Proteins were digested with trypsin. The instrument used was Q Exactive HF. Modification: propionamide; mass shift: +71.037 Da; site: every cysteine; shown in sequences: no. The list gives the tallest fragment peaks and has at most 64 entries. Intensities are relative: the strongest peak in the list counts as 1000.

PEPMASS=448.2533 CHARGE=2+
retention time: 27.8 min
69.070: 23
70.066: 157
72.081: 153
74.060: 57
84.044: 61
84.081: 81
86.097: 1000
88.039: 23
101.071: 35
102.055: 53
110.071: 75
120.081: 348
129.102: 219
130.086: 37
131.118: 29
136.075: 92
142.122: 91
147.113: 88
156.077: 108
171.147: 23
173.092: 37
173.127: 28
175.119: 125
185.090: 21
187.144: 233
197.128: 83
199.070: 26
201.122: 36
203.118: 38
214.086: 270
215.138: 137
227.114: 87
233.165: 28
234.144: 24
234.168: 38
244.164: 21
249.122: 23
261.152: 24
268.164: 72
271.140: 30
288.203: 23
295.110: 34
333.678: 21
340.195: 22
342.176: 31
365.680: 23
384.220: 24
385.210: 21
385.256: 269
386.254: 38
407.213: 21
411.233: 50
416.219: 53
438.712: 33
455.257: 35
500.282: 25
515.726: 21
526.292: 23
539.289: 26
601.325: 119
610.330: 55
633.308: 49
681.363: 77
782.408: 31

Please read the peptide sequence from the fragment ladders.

The precursor ion (m/z 448.2533, charge 2+) has a neutral mass of 894.492 Da.

With water plus a proton (19.018) as the starting point, the y ladder from the C-terminus reads:
y1 156.077: +137.059 = H
y2 227.114: +71.037 = A
y3 340.195: +113.081 = L/I
y4 411.233: +71.038 = A
y5 539.289: +128.056 = Q
y6 610.330: +71.041 = A
y7 681.363: +71.033 = A
y8 782.408: +101.045 = T
The gap from the last y ion to the whole peptide (MH+) is 113.09, which corresponds to L/I

The matched peptide reads ITAAQALAH and has a calculated mass of 894.492 Da. Telling L from I takes more than these masses.

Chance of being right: 99%
Labelled peaks: {"imm T": 74.060, "imm Q-NH3": 84.044, "imm L/I": 86.097, "imm Q": 101.071, "imm H": 110.071, "y1+": 156.077, "a2+": 187.144, "b2-H2O+": 197.128, "b2+": 215.138, "y2+": 227.114, "b3-H2O+": 268.164, "int. AAQ": 271.140, "y3+": 340.195, "int. AAQA": 342.176, "int. AQAL": 384.220, "y4+": 411.233, "y5+": 539.289, "y6+": 610.330, "y7+": 681.363, "y8+": 782.408}